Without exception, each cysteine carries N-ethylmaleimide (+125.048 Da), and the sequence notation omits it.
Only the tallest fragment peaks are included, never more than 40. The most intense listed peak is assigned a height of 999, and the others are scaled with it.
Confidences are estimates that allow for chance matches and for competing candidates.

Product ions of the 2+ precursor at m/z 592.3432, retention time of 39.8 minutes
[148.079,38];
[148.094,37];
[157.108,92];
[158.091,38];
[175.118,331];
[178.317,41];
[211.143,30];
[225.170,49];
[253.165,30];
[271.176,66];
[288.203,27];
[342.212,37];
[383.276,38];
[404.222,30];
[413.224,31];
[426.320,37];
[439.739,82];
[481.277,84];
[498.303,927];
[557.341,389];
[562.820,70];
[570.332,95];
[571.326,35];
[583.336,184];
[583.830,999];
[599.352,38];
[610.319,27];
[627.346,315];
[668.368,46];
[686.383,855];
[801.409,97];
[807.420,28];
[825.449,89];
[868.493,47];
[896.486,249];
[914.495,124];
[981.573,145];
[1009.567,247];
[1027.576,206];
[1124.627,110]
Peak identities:
precursor-NH3++: 583.830
b4: 498.303
y6: 686.383
y5: 557.341
y1: 175.118
b5: 627.346
b8: 896.486
b9: 1009.567
y9: 1027.576
precursor-H2O++: 583.336
a9: 981.573
y8: 914.495
y7: 801.409
y1-H2O: 157.108
b7: 825.449
b4-NH3: 481.277
b8-H2O++: 439.739
y2-NH3: 271.176
a8: 868.493
y6-H2O: 668.368
b3: 383.276
a5: 599.352
y1-NH3: 158.091
y3-NH3: 342.212
b7++: 413.224
b2-NH3: 253.165
b7-H2O++: 404.222
y2: 288.203
b5-NH3: 610.319
Top hit: RLIDEPTAIR (confidence 99%)
Modifications: none; Elemental formula: C51H90N16O16; Matched intensity: 91%; Measured neutral mass: 1182.672 Da; Residues whose order the peaks leave open: P6-T7

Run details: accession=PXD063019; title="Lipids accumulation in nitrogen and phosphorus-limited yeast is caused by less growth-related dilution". Species in the dataset: Yarrowia lipolytica and Rhodotorula toruloides. The peptides come from proteins digested with trypsin. Ion dissociation was performed by HCD.